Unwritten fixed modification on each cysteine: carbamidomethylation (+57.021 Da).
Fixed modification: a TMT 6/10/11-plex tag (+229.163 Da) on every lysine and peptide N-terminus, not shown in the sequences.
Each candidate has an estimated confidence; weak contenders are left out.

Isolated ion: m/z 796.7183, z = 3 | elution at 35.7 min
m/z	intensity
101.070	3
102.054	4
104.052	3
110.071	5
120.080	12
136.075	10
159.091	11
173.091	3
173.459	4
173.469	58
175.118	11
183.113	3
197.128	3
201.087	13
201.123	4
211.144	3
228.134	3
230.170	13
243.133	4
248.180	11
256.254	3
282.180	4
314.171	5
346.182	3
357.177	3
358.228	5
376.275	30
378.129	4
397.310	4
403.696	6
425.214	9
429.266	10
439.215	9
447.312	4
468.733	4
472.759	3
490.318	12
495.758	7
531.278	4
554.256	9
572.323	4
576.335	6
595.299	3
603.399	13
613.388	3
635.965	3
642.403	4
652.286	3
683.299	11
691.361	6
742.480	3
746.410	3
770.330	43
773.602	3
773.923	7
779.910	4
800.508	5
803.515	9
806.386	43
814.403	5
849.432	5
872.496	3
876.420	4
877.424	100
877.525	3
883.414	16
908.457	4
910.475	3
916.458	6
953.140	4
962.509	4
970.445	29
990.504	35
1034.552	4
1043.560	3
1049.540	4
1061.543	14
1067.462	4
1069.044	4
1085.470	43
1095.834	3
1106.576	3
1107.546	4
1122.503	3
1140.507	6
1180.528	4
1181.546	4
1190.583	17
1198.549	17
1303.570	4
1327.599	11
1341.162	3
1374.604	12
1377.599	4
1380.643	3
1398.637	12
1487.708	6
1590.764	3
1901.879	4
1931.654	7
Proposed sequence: QAFDDAIAELDSLSEESYR
Confidence in the match: secure, 99%
PTMs: only the fixed ones; Chemical formula: C100[13C]4H159N24[15N]O39; Precursor error: -0.0 ppm; Matched intensity: 59%; Protein: 14-3-3 domain-containing protein (CTHT_0054160, G0SBN0); Location: 198-216; Order not fixed by the main ion series: S17-Y18
Annotation: 101.070 -> Q immonium | 102.054 -> E immonium | 120.080 -> F immonium | 136.075 -> Y immonium | 173.091 -> int(AE-CO) | 175.118 -> y1 | 183.113 -> int(SL-H2O) | 201.087 -> int(AE) | 201.123 -> int(SL) | 230.170 -> whole tag | 243.133 -> int(EL) | 314.171 -> int(IAE) | 358.228 -> b1 | 378.129 -> int(FDD) | 425.214 -> y3 | 429.266 -> b2 | 554.256 -> y4 | 576.335 -> b3 | 683.299 -> y5 | 691.361 -> b4 | 770.330 -> y6 | 806.386 -> b5 | 849.432 -> a6 | 877.424 -> b6 | 883.414 -> y7 | 962.509 -> a7 | 970.445 -> y8 | 990.504 -> b7 | 1061.543 -> b8 | 1067.462 -> y9-H2O | 1085.470 -> y9 | 1190.583 -> b9 | 1198.549 -> y10 | 1327.599 -> y11 | 1398.637 -> y12 | 1487.708 -> b12-H2O

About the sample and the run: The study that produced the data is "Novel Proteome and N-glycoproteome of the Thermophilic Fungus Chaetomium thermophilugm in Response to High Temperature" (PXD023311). The sample comes from Thermochaetoides thermophila. Proteolysis was carried out with trypsin. The peptide ions were fragmented by HCD; the mass spectrometer was Q Exactive Plus.